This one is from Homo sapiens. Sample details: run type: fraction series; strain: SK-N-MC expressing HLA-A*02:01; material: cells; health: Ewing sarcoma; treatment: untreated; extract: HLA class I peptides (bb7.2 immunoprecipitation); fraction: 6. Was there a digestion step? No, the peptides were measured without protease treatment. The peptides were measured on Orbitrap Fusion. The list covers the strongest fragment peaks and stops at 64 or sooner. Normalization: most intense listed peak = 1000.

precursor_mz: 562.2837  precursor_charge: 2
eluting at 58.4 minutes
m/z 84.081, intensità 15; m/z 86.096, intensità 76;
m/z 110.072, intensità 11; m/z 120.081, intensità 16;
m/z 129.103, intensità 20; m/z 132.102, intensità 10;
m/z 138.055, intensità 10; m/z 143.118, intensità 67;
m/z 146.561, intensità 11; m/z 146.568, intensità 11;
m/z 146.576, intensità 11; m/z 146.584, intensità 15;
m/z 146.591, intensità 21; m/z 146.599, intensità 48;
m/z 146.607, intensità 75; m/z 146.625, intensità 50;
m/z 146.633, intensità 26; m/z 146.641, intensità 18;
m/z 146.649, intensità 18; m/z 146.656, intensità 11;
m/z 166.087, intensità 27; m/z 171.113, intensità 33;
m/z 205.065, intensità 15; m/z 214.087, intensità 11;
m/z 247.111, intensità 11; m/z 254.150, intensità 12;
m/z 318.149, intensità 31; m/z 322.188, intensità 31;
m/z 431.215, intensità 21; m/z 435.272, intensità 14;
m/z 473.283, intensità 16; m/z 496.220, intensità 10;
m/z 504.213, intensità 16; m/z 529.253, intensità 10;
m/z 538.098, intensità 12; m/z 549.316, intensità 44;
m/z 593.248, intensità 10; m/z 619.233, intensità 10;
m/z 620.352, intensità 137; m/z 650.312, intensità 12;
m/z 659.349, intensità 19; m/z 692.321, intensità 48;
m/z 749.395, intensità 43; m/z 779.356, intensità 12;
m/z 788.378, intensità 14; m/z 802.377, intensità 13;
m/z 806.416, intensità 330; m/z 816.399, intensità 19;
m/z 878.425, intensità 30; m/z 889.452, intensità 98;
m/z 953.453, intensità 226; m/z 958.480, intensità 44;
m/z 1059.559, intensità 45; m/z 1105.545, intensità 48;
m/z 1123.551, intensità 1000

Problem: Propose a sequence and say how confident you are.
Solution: GLM[Oxidation]GEANIRF
Confidence in the match: 0.99

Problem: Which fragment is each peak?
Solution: p+ at 1123.551 | y7+ at 806.416 | y8+ at 953.453 | y5+ at 620.352 | y8-CH4SO+ at 889.452 | imm. L/I at 86.096 | a2+ at 143.118 | y4+ at 549.316 | b9+ at 958.480 | y6+ at 749.395 | b2+ at 171.113 | y2+ at 322.188 | b3+ at 318.149 | y1+ at 166.087 | imm. F at 120.081 | b5+ at 504.213 | y3+ at 435.272 | b8+ at 802.377 | b3-CH4SO+ at 254.150

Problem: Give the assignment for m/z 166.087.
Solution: m/z 166.087 is due to y1+, that is, the last residue (F), charge 1+.